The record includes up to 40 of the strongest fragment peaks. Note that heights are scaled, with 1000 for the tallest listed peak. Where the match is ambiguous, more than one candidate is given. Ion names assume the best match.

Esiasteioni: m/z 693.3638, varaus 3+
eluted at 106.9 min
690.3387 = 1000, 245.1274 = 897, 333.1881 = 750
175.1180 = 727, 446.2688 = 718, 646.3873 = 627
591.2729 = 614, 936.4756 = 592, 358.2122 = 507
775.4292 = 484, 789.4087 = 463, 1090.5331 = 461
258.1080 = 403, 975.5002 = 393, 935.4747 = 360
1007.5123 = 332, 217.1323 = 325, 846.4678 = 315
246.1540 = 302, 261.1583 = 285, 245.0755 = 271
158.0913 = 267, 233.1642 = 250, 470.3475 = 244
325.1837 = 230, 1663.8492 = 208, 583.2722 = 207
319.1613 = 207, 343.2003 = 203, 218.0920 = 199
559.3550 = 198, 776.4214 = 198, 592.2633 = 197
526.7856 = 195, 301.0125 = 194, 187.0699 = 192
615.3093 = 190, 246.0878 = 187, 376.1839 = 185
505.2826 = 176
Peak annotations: y1 +R (175.1180), y3 +GT (333.1881), y4 +L (446.2688), y5 +I (559.3550), y6 +S (646.3873), y7 +E (775.4292), y8 +A (846.4678), y9 +E (975.5002), y10 +D (1090.5331), b2 +EG (187.0699), b3 +A (258.1080), b6 +LPF (615.3093), y1-NH3 (158.0913), internal LPF (358.2122), internal FID (376.1839), internal PFIF (505.2826)
Interpretation: EGALPFIFIDEAESILGTR (secure)
Modifications: none
Chemical formula: C95H148N22O30
Precursor mass error: -1.7 ppm
Share of listed intensity explained: 45%
Bonds covered: 12 of 18
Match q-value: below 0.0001
Protein match: Putative ATPase, AAA family (NITMOv2_0800, A0A0K2G8G9)
Position in protein: 341-359
Measured neutral mass: 2077.070 Da
Order not shown by the fragments: E1-G2, L4-F6, I7-I9, G17-T18

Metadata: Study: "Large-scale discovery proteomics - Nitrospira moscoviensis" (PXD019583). The sample was prepared from Nitrospira moscoviensis. The sample: run type: fraction series; strain: M-1; genome: NZ_CP011801.1; material: cells; medium: NOB mineral salts medium with nitrite; setting: membrane bioreactor, steady state; extract: soluble protein fraction, high pH reversed-phase fractionated; fraction: high pH fraction 6. Protein cleavage by trypsin. Recorded on Q Exactive.